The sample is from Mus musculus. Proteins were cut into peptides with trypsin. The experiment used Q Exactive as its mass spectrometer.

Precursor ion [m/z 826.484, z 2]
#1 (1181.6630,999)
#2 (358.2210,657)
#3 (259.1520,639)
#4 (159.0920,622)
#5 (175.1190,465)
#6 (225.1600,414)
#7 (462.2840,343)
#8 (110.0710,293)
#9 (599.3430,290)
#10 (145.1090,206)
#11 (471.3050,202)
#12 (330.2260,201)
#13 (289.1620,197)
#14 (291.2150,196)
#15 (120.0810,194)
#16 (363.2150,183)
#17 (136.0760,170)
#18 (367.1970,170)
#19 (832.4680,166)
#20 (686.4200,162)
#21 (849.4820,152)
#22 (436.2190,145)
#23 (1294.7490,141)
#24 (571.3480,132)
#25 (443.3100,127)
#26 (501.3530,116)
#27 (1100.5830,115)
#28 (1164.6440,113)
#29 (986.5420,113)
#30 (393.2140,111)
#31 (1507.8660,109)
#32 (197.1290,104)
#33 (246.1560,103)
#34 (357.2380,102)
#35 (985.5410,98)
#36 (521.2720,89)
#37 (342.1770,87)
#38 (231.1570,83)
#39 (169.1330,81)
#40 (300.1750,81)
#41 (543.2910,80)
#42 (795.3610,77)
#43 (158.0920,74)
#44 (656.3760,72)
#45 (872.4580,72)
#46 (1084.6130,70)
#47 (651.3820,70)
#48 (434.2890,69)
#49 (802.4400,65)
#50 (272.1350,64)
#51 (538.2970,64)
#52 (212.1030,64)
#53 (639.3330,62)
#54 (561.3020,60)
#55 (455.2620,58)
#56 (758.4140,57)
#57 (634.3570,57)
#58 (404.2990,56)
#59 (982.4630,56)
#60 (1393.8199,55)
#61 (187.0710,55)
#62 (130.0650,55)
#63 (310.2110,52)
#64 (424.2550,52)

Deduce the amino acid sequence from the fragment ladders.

Precursor neutral mass is 1650.953 Da (m/z 826.484, charge state 2+).

In the y series, reading runs from the C-terminus and begins at water plus a proton (19.018):
y1 175.1190: +156.1012 = R
y2 289.1620: +114.0430 = N
y ion 758.4140: +469.2520 = a stretch of undetermined residues
y ion 872.4580: +114.0440 = N
y ion 985.5410: +113.0830 = L/I
y ion 1084.6130: +99.0720 = V
y ion 1181.6630: +97.0500 = P
y ion 1294.7490: +113.0860 = L/I
y ion 1393.8199: +99.0709 = V
From: last y ion; to: whole peptide (MH+); difference: 258.14 = N with the terminal +144.10

b fragments, read from the N-terminus, starting with one proton (1.007):
b1 259.1520: +258.1447 = N with the terminal +144.10
b2 358.2210: +99.0690 = V
b3 471.3050: +113.0840 = L/I

Putting the steps together: (itraq4)-NVLPVLN<gap 469.2520>NR. This is not a full sequence. Each L may be isoleucine.

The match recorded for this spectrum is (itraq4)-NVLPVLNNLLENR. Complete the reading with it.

NLLE weighs 469.254, for the gap of 469.2520.
Total: 1650.954 Da calculated, 1650.953 Da from the precursor.

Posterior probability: 99%
Peaks accounted for: 175.1190 is y1, 289.1620 is y2, 758.4140 is y6, 872.4580 is y7, 985.5410 is y8, 1084.6130 is y9, 1181.6630 is y10, 1294.7490 is y11, 1393.8199 is y12, 259.1520 is b1, 358.2210 is b2, 471.3050 is b3, 158.0920 is y1-NH3, 272.1350 is y2-NH3, 1164.6440 is y10-NH3, 231.1570 is a1, 330.2260 is a2, 443.3100 is a3, 169.1330 is int. PV-CO, 197.1290 is int. PV, 310.2110 is int. VLP, 342.1770 is int. LNN, 424.2550 is int. PVLN, 455.2620 is int. LNNL, 538.2970 is int. PVLNN, 651.3820 is int. PVLNNL, 145.1090 is cleaved tag, 986.5420 is y8 13C